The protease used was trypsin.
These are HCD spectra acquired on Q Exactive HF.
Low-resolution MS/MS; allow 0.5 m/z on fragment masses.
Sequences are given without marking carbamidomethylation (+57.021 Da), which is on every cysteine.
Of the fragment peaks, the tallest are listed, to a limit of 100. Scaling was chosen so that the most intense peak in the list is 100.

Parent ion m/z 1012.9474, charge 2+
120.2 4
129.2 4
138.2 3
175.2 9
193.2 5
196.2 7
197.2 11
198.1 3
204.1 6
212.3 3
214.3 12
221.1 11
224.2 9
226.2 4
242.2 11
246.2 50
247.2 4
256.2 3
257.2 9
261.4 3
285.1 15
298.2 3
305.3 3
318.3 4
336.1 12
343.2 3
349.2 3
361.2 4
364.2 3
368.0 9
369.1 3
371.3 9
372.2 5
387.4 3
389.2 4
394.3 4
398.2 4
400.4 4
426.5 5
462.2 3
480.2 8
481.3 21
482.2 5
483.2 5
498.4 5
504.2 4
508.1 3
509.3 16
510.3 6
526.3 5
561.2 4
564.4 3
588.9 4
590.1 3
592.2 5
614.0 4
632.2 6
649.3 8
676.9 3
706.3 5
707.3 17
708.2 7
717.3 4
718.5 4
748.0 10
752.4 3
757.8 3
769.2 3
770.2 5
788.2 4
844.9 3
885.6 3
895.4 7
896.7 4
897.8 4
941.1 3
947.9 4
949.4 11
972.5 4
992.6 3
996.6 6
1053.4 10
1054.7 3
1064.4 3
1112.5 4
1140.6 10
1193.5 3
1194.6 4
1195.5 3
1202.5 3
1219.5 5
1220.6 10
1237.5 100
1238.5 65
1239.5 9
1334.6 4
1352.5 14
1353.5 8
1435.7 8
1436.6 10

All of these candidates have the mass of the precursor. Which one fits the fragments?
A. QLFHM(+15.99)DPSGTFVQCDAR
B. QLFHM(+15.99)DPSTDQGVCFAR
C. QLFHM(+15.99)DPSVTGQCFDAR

A.

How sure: very high, 99%
Fragment assignments: 175.2 is y1 | 246.2 is y2 | 649.3 is y5 | 895.4 is y7 | 996.6 is y8 | 1053.4 is y9 | 1140.6 is y10 | 1237.5 is y11 | 1352.5 is y12 | 949.4 is y16 2+ | 242.2 is b2 | 389.2 is b3 | 526.3 is b4 | 788.2 is b6 | 972.5 is b8 | 343.2 is y3-H2O | 504.2 is y4-NH3 | 632.2 is y5-NH3 | 1219.5 is y11-H2O | 1220.6 is y11-NH3 | 1334.6 is y12-H2O | 224.2 is b2-H2O | 371.3 is b3-H2O | 509.3 is b4-NH3 | 770.2 is b6-H2O | 1112.5 is b10-H2O | 214.3 is a2 | 498.4 is a4 | 120.2 is imm. F | 510.3 is b4-NH3 13C | 1238.5 is y11 13C | 1353.5 is y12 13C